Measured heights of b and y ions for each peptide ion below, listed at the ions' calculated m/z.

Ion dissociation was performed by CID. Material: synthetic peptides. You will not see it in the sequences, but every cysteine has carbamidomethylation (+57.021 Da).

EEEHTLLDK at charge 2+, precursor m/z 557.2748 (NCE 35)
Mz=262.1397 | height=250 | ion=y2
Mz=375.2238 | height=500 | ion=y3
Mz=428.2322 | height=500 | ion=y7(2+)
Mz=484.2220 | height=500 | ion=b8(2+)
Mz=488.3079 | height=500 | ion=y4
Mz=525.1940 | height=500 | ion=b4
Mz=589.3555 | height=1000 | ion=y5
Mz=726.4145 | height=750 | ion=y6
Mz=852.4098 | height=250 | ion=b7
Mz=855.4570 | height=750 | ion=y7
Mz=967.4367 | height=750 | ion=b8

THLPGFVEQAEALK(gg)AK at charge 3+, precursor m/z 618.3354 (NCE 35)
Mz=218.1499 | height=90 | ion=y2
Mz=239.1139 | height=160 | ion=b2
Mz=322.7081 | height=10 | ion=y5(2+)
Mz=352.1979 | height=290 | ion=b3
Mz=376.7081 | height=80 | ion=b7(2+)
Mz=387.2294 | height=10 | ion=y6(2+)
Mz=422.7480 | height=80 | ion=y7(2+)
Mz=441.2294 | height=220 | ion=b8(2+)
Mz=460.2878 | height=460 | ion=y3
Mz=486.7773 | height=80 | ion=y8(2+)
Mz=505.2587 | height=230 | ion=b9(2+)
Mz=506.2722 | height=30 | ion=b5
Mz=540.7773 | height=490 | ion=b10(2+)
Mz=551.2986 | height=100 | ion=y9(2+)
Mz=573.3719 | height=440 | ion=y4
Mz=600.8328 | height=130 | ion=y10(2+)
Mz=605.2986 | height=200 | ion=b11(2+)
Mz=640.8171 | height=340 | ion=b12(2+)
Mz=644.4090 | height=470 | ion=y5
Mz=653.3406 | height=260 | ion=b6
Mz=674.3670 | height=10 | ion=y11(2+)
Mz=697.3591 | height=200 | ion=b13(2+)
Mz=702.8777 | height=10 | ion=y12(2+)
Mz=751.4041 | height=1000 | ion=y13(2+)
Mz=752.4090 | height=430 | ion=b7
Mz=773.4516 | height=610 | ion=y6
Mz=807.9461 | height=370 | ion=y14(2+)
Mz=818.4281 | height=370 | ion=b14(2+)
Mz=844.4887 | height=370 | ion=y7
Mz=853.9467 | height=160 | ion=b15(2+)
Mz=881.4516 | height=160 | ion=b8
Mz=972.5472 | height=90 | ion=y8
Mz=1009.5101 | height=80 | ion=b9
Mz=1080.5472 | height=40 | ion=b10
Mz=1101.5898 | height=30 | ion=y9
Mz=1209.5898 | height=10 | ion=b11
Mz=1280.6270 | height=30 | ion=b12
Mz=1393.7111 | height=30 | ion=b13

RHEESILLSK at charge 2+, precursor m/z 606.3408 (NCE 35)
Mz=234.1448 | height=288 | ion=y2
Mz=294.1673 | height=102 | ion=b2
Mz=347.2289 | height=254 | ion=y3
Mz=376.6879 | height=68 | ion=b6(2+)
Mz=423.2099 | height=102 | ion=b3
Mz=433.2299 | height=288 | ion=b7(2+)
Mz=459.7608 | height=34 | ion=y8(2+)
Mz=460.3130 | height=271 | ion=y4
Mz=489.7720 | height=102 | ion=b8(2+)
Mz=528.2902 | height=68 | ion=y9(2+)
Mz=533.2880 | height=153 | ion=b9(2+)
Mz=552.2525 | height=373 | ion=b4
Mz=573.3970 | height=153 | ion=y5
Mz=639.2845 | height=85 | ion=b5
Mz=660.4291 | height=85 | ion=y6
Mz=752.3686 | height=390 | ion=b6
Mz=789.4716 | height=68 | ion=y7
Mz=865.4526 | height=712 | ion=b7
Mz=918.5142 | height=85 | ion=y8
Mz=978.5367 | height=1000 | ion=b8
Mz=1055.5731 | height=136 | ion=y9
Mz=1065.5687 | height=254 | ion=b9